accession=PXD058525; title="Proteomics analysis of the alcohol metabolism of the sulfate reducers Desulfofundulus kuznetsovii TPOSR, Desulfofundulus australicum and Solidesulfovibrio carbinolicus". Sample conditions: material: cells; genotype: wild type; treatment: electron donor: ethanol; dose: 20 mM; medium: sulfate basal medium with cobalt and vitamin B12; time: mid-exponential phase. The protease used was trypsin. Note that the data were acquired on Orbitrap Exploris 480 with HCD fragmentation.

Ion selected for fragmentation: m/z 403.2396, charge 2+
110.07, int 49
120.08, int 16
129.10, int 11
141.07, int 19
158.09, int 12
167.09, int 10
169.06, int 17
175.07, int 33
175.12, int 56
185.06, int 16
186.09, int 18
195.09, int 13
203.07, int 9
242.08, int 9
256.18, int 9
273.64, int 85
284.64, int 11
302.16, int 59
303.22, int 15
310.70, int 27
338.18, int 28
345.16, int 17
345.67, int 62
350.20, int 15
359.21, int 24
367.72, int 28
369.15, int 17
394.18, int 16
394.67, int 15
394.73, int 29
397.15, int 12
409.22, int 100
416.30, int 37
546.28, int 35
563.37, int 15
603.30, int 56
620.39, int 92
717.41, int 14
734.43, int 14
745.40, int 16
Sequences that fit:
1. ANGFLKR 99%
Modified residues: none
Precursor error: +5.0 ppm
Bond coverage: 6 of 6
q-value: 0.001
Protein match: ATPase (C3Y92_05965, A0A4P6HI36)
Location: 616-622
Observed mass: 804.465 Da
Order not shown by the fragments: none
Explained peaks: 120.08 is immonium F, 158.09 is a2, 169.06 is b2-NH3, 175.12 is y1, 186.09 is b2, 303.22 is y2, 310.70 is y5++, 359.21 is y6-NH3++, 367.72 is y6++, 394.73 is prec-NH3++, 416.30 is y3, 563.37 is y4, 620.39 is y5, 717.41 is y6-NH3, 734.43 is y6